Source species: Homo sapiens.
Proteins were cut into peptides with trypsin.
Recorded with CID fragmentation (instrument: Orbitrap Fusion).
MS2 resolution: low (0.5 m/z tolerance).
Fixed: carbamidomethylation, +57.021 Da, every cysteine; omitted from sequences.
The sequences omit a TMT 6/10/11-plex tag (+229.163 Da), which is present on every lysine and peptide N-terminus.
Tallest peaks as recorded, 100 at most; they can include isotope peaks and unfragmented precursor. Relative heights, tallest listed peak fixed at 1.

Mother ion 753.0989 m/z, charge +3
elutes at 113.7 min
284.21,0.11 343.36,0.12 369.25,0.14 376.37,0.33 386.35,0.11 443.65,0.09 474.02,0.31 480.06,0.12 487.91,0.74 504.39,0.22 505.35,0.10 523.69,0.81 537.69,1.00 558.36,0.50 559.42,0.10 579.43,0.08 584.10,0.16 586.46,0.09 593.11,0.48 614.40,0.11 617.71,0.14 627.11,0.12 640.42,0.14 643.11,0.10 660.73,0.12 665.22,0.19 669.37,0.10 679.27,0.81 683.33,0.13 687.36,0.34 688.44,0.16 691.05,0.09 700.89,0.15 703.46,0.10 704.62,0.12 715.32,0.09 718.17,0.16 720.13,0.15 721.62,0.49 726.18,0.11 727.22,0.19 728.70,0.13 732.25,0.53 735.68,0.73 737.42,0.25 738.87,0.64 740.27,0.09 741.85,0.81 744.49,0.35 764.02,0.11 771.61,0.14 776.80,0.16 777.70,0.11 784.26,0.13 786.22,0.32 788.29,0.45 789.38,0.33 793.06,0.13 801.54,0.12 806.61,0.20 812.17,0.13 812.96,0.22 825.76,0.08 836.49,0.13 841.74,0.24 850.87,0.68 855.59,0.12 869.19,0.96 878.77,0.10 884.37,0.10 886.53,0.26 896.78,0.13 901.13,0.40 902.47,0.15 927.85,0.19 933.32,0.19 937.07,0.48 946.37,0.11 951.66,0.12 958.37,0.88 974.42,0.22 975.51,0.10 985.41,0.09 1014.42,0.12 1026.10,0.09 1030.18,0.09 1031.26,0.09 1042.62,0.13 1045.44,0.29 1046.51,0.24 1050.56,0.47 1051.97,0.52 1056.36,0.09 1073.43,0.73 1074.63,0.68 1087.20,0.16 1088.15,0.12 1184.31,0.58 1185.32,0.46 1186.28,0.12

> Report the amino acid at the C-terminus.
Arginine, i.e. R.

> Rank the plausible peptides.
LPRPLPAVPGELTEATPNR [99%]

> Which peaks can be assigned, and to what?
487.91 is b7 2+; 558.36 is y5; 559.42 is y5 isotope; 593.11 is y11 2+; 614.40 is b10 2+; 679.27 is b11 2+; 687.36 is y6; 688.44 is y6 isotope; 735.68 is b12 2+; 786.22 is b13 2+; 788.29 is y7; 850.87 is b14 2+; 901.13 is y8; 958.37 is y18 2+; 974.42 is b7; 975.51 is b7 isotope; 1073.43 is b8; 1184.31 is y11; 1185.32 is y11 isotope